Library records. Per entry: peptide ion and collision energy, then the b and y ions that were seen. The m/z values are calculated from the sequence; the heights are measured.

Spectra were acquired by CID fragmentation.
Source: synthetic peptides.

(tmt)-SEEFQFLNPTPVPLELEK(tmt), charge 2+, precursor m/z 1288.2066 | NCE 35
```text
1224.610 / 999 [b(8)]
1351.803 / 919 [y(10)]
957.582 / 569 [y(6)]
1110.567 / 569 [b(7)]
1153.703 / 460 [y(8)]
997.483 / 380 [b(6)]
1465.846 / 370 [y(11)]
850.414 / 280 [b(5)]
1618.831 / 170 [b(12)]
1422.710 / 150 [b(10)]
1578.930 / 140 [y(12)]
1254.751 / 110 [y(9)]
575.287 / 100 [b(3)]
1725.999 / 90 [y(13)]
618.402 / 80 [y(3)]
722.356 / 80 [b(4)]
747.445 / 50 [y(4)]
505.318 / 40 [y(2)]
1321.663 / 40 [b(9)]
446.245 / 30 [b(2)]
376.276 / 20 [y(1)]
1056.650 / 20 [y(7)]
1828.968 / 20 [b(14)]
1958.011 / 20 [b(15)]
1854.057 / 10 [y(14)]
```

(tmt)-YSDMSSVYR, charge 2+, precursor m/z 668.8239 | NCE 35
```text
595.292 / 999 [b(3)]
742.355 / 979 [y(6)]
944.414 / 210 [y(8)]
999.465 / 210 [b(7)]
1162.529 / 180 [b(8)]
900.397 / 170 [b(6)]
393.234 / 90 [b(1)]
726.333 / 80 [b(4)]
813.365 / 70 [b(5)]
611.315 / 60 [y(5)]
857.382 / 60 [y(7)]
480.266 / 50 [b(2)]
524.283 / 30 [y(4)]
338.182 / 20 [y(2)]
437.251 / 10 [y(3)]
```

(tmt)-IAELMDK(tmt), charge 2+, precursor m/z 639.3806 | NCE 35
```text
902.485 / 999 [b(6)]
376.276 / 979 [y(1)]
935.507 / 619 [y(6)]
543.334 / 490 [b(3)]
735.427 / 380 [y(4)]
343.254 / 310 [b(1)]
622.343 / 270 [y(3)]
656.418 / 220 [b(4)]
864.470 / 210 [y(5)]
414.291 / 170 [b(2)]
491.303 / 170 [y(2)]
787.459 / 150 [b(5)]
```

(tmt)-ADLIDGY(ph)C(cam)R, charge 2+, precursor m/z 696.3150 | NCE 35
```text
642.402 / 999 [b(4)]
635.201 / 879 [y(4)]
757.429 / 829 [b(5)]
416.234 / 400 [b(2)]
976.396 / 310 [y(7)]
529.318 / 140 [b(3)]
750.228 / 120 [y(5)]
863.312 / 80 [y(6)]
1057.480 / 70 [b(7)]
1091.423 / 70 [y(8)]
1217.511 / 70 [b(8)]
301.207 / 60 [b(1)]
318.104 / 50 [y(4) 2+]
432.160 / 50 [y(6) 2+]
546.215 / 50 [y(8) 2+]
814.451 / 40 [b(6)]
488.702 / 30 [y(7) 2+]
578.179 / 20 [y(3)]
335.150 / 10 [y(2)]
```

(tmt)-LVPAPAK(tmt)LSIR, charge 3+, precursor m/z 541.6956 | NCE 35
```text
591.382 / 999 [y(9) 2+]
442.323 / 400 [b(2)]
640.916 / 370 [y(10) 2+]
668.442 / 290 [b(9) 2+]
343.254 / 230 [b(1)]
507.337 / 200 [y(7) 2+]
568.384 / 160 [b(7) 2+]
610.413 / 160 [b(4)]
724.984 / 160 [b(10) 2+]
624.926 / 80 [b(8) 2+]
175.119 / 60 [y(1)]
1181.757 / 50 [y(9)]
488.319 / 30 [y(4)]
1013.667 / 30 [y(7)]
188.121 / 10 [y(3) 2+]
288.203 / 10 [y(2)]
375.235 / 10 [y(3)]
423.292 / 10 [y(5) 2+]
```